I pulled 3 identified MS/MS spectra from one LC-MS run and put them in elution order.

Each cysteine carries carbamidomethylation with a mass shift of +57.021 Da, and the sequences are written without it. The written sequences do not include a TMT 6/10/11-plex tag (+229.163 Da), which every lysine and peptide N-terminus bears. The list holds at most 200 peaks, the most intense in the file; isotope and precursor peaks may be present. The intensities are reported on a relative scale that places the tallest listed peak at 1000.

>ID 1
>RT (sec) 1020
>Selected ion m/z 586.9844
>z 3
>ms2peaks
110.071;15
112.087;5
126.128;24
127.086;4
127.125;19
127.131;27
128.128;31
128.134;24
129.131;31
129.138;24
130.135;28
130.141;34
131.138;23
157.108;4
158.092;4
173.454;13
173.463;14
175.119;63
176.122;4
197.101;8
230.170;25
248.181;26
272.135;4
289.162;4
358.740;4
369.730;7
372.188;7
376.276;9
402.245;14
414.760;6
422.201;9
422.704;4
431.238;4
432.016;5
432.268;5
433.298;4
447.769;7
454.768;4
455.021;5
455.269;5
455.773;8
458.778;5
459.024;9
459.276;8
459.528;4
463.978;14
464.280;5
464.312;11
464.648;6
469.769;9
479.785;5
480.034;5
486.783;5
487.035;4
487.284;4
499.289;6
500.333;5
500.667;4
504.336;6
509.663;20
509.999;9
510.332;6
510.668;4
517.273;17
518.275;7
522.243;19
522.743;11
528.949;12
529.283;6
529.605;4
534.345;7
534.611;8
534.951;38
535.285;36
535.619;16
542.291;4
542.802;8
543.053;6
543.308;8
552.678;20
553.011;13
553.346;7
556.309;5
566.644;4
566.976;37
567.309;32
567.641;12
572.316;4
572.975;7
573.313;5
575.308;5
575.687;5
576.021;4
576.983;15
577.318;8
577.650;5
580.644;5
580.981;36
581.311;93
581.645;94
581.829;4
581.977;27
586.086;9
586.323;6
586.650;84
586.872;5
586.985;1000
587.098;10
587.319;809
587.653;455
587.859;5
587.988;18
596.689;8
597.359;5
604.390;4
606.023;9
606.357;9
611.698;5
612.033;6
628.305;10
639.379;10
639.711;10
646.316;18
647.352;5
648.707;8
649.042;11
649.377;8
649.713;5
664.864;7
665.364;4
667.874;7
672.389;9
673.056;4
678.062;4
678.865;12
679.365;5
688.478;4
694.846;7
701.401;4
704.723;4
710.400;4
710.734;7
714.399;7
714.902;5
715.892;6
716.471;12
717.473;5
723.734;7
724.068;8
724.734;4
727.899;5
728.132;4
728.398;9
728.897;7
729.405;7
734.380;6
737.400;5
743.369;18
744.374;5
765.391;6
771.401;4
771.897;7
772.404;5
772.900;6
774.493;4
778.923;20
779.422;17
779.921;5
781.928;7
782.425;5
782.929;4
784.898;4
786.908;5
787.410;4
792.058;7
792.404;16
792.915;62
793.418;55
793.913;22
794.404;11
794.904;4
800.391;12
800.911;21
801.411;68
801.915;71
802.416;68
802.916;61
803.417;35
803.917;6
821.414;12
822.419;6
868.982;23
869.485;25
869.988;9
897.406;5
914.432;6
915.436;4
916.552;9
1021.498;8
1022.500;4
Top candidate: KEAESSPFVER plus a sodium ion in place of a proton (+21.982 Da), site not determined
Posterior probability: 90%
Runners-up: none
What each peak is: 175.119 = y_1 | 647.352 = y_5 | 734.380 = y_6 | 821.414 = y_7 | 522.243 = y_9²⁺ | 716.471 = b_2 | 358.740 = b_2²⁺ | 469.769 = b_4²⁺ | 678.865 = b_8²⁺ | 728.398 = b_9²⁺ | 792.915 = b_10²⁺ | 157.108 = y_1-H2O | 158.092 = y_1-NH3 | 688.478 = a_2 | 580.981 = parent-H2O³⁺ | 581.311 = parent-NH3³⁺ | 586.985 = parent³⁺ | 112.087 = imm R-NH3 | 230.170 = whole tag | 126.128 = tag reporter | 127.125 = tag reporter | 127.131 = tag reporter | 128.128 = tag reporter | 128.134 = tag reporter | 129.131 = tag reporter | 129.138 = tag reporter | 130.135 = tag reporter | 130.141 = tag reporter | 131.138 = tag reporter | 176.122 = y_1 M+1 | 522.743 = y_9²⁺ M+1 | 581.645 = parent-NH3³⁺ M+1 | 581.977 = parent-NH3³⁺ M+2 | 587.319 = parent³⁺ M+1 | 587.653 = parent³⁺ M+2 | 587.988 = parent³⁺ M+3 | 679.365 = b_8²⁺ M+1 | 717.473 = b_2 M+1 | 728.897 = b_9²⁺ M+1 | 729.405 = b_9²⁺ M+2 | 793.418 = b_10²⁺ M+1 | 793.913 = b_10²⁺ M+2 | 822.419 = y_7 M+1

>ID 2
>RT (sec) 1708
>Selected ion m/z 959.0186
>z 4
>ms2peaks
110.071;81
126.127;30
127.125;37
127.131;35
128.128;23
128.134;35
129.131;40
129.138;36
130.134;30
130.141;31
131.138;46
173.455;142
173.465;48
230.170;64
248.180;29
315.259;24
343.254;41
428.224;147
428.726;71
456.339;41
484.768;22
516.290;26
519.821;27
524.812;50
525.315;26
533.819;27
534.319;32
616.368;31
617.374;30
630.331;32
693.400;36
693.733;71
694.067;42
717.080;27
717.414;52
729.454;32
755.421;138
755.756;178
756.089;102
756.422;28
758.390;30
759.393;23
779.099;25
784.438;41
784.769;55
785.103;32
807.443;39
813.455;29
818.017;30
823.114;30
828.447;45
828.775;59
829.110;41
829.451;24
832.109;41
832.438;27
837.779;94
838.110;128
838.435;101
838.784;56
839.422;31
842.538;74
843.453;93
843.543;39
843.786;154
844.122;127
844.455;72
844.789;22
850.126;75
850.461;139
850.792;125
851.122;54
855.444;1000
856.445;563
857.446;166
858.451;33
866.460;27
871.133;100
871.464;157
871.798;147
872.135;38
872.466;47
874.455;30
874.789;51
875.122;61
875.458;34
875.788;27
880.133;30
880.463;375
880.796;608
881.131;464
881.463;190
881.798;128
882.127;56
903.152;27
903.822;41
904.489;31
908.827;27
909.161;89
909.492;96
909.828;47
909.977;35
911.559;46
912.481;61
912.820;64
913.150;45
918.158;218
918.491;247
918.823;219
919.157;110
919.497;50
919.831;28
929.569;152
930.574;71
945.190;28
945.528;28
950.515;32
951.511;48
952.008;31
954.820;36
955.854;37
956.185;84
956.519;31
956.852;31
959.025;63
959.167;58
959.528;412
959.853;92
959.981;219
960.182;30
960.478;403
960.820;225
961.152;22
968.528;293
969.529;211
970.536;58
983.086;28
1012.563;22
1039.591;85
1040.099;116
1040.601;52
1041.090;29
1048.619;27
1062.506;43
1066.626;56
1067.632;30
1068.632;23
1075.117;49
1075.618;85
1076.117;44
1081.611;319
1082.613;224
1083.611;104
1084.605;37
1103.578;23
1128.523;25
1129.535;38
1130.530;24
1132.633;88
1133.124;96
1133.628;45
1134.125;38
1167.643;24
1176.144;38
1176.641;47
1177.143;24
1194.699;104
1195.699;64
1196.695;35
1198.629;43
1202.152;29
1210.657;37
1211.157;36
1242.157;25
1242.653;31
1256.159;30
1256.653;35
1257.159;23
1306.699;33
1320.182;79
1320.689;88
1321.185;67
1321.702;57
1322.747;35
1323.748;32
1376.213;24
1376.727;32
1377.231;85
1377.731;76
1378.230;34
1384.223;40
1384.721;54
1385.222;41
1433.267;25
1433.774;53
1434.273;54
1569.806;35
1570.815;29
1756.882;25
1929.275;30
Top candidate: IICILSHPIKNTNDAN[Deamidated]SCQIIIPQNQVNR
Posterior probability: 90%
Runners-up: none
What each peak is: 516.290 = y_4 | 630.331 = y_5 | 758.390 = y_6 | 855.444 = y_7 | 428.224 = y_7²⁺ | 968.528 = y_8 | 484.768 = y_8²⁺ | 1081.611 = y_9 | 1194.699 = y_10 | 1322.747 = y_11 | 1569.806 = y_13 | 1384.223 = y_22²⁺ | 343.254 = b_1 | 456.339 = b_2 | 616.368 = b_3 | 729.454 = b_4 | 842.538 = b_5 | 929.569 = b_6 | 1066.626 = b_7 | 533.819 = b_7²⁺ | 1039.591 = b_14²⁺ | 693.400 = b_14³⁺ | 1075.117 = b_15²⁺ | 717.080 = b_15³⁺ | 1132.633 = b_16²⁺ | 755.421 = b_16³⁺ | 1176.144 = b_17²⁺ | 784.438 = b_17³⁺ | 1256.159 = b_18²⁺ | 837.779 = b_18³⁺ | 1320.182 = b_19²⁺ | 880.463 = b_19³⁺ | 918.158 = b_20³⁺ | 1433.267 = b_21²⁺ | 955.854 = b_21³⁺ | 951.511 = y_8-NH3 | 911.559 = b_6-H2O | 1048.619 = b_7-H2O | 524.812 = b_7-H2O²⁺ | 1167.643 = b_17-NH3²⁺ | 315.259 = a_1 | 959.025 = parent⁴⁺ | 110.071 = imm H | 230.170 = whole tag | 126.127 = tag reporter | 127.125 = tag reporter | 127.131 = tag reporter | 128.128 = tag reporter | 128.134 = tag reporter | 129.131 = tag reporter | 129.138 = tag reporter | 130.134 = tag reporter | 130.141 = tag reporter | 131.138 = tag reporter | 428.726 = y_7²⁺ M+1 | 525.315 = b_7-H2O²⁺ M+1 | 534.319 = b_7²⁺ M+1 | 693.733 = b_14³⁺ M+1 | 694.067 = b_14³⁺ M+2 | 717.414 = b_15³⁺ M+1 | 755.756 = b_16³⁺ M+1 | 756.089 = b_16³⁺ M+2 | 756.422 = b_16³⁺ M+3 | 759.393 = y_6 M+1 | 784.769 = b_17³⁺ M+1 | 785.103 = b_17³⁺ M+2 | 838.110 = b_18³⁺ M+1 | 843.543 = b_5 M+1 | 856.445 = y_7 M+1 | 857.446 = y_7 M+2 | 858.451 = y_7 M+3 | 880.796 = b_19³⁺ M+1 | 881.131 = b_19³⁺ M+2 | 881.463 = b_19³⁺ M+3 | 918.491 = b_20³⁺ M+1 | 918.823 = b_20³⁺ M+2 | 919.157 = b_20³⁺ M+3 | 930.574 = b_6 M+1 | 956.185 = b_21³⁺ M+1 | 956.519 = b_21³⁺ M+2 | 956.852 = b_21³⁺ M+3 | 969.529 = y_8 M+1 | 970.536 = y_8 M+2 | 1040.099 = b_14²⁺ M+1 | 1040.601 = b_14²⁺ M+2 | 1067.632 = b_7 M+1 | 1068.632 = b_7 M+2 | 1075.618 = b_15²⁺ M+1 | 1076.117 = b_15²⁺ M+2 | 1082.613 = y_9 M+1 | 1083.611 = y_9 M+2 | 1084.605 = y_9 M+3 | 1176.641 = b_17²⁺ M+1 | 1177.143 = b_17²⁺ M+2 | 1195.699 = y_10 M+1 | 1196.695 = y_10 M+2 | 1256.653 = b_18²⁺ M+1 | 1257.159 = b_18²⁺ M+2 | 1320.689 = b_19²⁺ M+1 | 1321.185 = b_19²⁺ M+2 | 1323.748 = y_11 M+1 | 1384.721 = y_22²⁺ M+1 | 1385.222 = y_22²⁺ M+2 | 1433.774 = b_21²⁺ M+1 | 1434.273 = b_21²⁺ M+2 | 1570.815 = y_13 M+1

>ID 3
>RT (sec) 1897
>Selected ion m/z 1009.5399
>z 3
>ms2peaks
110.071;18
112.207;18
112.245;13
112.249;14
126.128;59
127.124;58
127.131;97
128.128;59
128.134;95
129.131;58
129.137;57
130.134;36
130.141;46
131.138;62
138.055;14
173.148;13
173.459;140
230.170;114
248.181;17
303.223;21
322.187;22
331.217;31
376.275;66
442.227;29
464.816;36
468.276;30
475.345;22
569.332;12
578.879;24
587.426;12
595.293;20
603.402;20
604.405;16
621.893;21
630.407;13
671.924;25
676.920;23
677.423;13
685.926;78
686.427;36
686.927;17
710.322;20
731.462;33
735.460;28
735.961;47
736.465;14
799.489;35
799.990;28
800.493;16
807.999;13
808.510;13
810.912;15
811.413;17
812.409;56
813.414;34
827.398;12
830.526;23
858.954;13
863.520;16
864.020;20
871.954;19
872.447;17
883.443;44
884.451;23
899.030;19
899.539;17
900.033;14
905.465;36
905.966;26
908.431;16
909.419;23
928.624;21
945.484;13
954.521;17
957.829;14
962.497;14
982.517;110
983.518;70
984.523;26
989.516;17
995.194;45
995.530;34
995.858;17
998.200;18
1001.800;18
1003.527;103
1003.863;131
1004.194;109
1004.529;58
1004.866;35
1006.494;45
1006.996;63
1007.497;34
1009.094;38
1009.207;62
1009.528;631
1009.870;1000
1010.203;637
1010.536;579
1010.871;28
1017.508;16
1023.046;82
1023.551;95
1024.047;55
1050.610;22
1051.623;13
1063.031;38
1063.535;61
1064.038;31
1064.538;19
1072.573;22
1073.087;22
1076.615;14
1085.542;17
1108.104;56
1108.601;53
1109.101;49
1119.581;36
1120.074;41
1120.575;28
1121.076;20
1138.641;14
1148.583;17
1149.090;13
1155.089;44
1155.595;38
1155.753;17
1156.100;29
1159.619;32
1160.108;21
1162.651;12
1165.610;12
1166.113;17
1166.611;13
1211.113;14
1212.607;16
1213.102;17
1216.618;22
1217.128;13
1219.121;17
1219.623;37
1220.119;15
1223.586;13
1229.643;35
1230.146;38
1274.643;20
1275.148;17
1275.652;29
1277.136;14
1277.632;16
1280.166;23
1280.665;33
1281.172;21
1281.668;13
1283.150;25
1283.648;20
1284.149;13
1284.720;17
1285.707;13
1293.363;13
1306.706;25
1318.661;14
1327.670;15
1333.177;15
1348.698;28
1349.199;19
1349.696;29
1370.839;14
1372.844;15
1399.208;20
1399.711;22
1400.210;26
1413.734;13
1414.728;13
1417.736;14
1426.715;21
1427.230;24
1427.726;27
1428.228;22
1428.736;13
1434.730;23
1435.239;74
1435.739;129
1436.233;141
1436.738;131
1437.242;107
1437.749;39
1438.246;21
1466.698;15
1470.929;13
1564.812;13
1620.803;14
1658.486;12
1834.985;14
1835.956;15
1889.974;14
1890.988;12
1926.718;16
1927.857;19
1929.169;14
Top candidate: THTQDAVPLTLGQEFSGYVQQVK with a sodium ion in place of a proton (+21.982 Da) (unlocalised)
Posterior probability: 90%
Runners-up: none
What each peak is: 376.275 = y_1 | 475.345 = y_2 | 603.402 = y_3 | 731.462 = y_4 | 830.526 = y_5 | 1050.610 = y_7 | 1284.720 = y_9 | 1620.803 = y_12 | 810.912 = y_12²⁺ | 1023.046 = y_16²⁺ | 1072.573 = y_17²⁺ | 1108.104 = y_18²⁺ | 1165.610 = y_19²⁺ | 1229.643 = y_20²⁺ | 1280.166 = y_21²⁺ | 1348.698 = y_22²⁺ | 331.217 = b_1 | 468.276 = b_2 | 569.332 = b_3 | 812.409 = b_5 | 883.443 = b_6 | 442.227 = b_6²⁺ | 982.517 = b_7 | 871.954 = b_14²⁺ | 1889.974 = b_15 | 945.484 = b_15²⁺ | 1017.508 = b_17²⁺ | 1148.583 = b_19²⁺ | 1212.607 = b_20²⁺ | 1417.736 = y_10-H2O | 858.954 = y_13-NH3²⁺ | 303.223 = a_1 | 954.521 = a_7 | 1003.527 = parent-H2O³⁺ | 110.071 = imm H | 230.170 = whole tag | 126.128 = tag reporter | 127.124 = tag reporter | 127.131 = tag reporter | 128.128 = tag reporter | 128.134 = tag reporter | 129.131 = tag reporter | 129.137 = tag reporter | 130.134 = tag reporter | 130.141 = tag reporter | 131.138 = tag reporter | 604.405 = y_3 M+1 | 811.413 = y_12²⁺ M+1 | 813.414 = b_5 M+1 | 884.451 = b_6 M+1 | 983.518 = b_7 M+1 | 984.523 = b_7 M+2 | 1003.863 = parent-H2O³⁺ M+1 | 1004.194 = parent-H2O³⁺ M+2 | 1004.529 = parent-H2O³⁺ M+3 | 1023.551 = y_16²⁺ M+1 | 1024.047 = y_16²⁺ M+2 | 1108.601 = y_18²⁺ M+1 | 1109.101 = y_18²⁺ M+2 | 1149.090 = b_19²⁺ M+1 | 1166.113 = y_19²⁺ M+1 | 1166.611 = y_19²⁺ M+2 | 1213.102 = b_20²⁺ M+1 | 1230.146 = y_20²⁺ M+1 | 1280.665 = y_21²⁺ M+1 | 1281.172 = y_21²⁺ M+2 | 1281.668 = y_21²⁺ M+3 | 1349.199 = y_22²⁺ M+1 | 1349.696 = y_22²⁺ M+2 | 1890.988 = b_15 M+1

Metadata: This one is from Homo sapiens. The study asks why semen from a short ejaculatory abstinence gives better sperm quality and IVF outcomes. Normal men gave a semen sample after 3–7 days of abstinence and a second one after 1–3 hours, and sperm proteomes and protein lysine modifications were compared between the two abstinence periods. The sample: material: sperm from semen; clinical group: normal. The enzyme used for digestion was trypsin. Acquisition details: instrument Orbitrap Fusion, fragmentation HCD.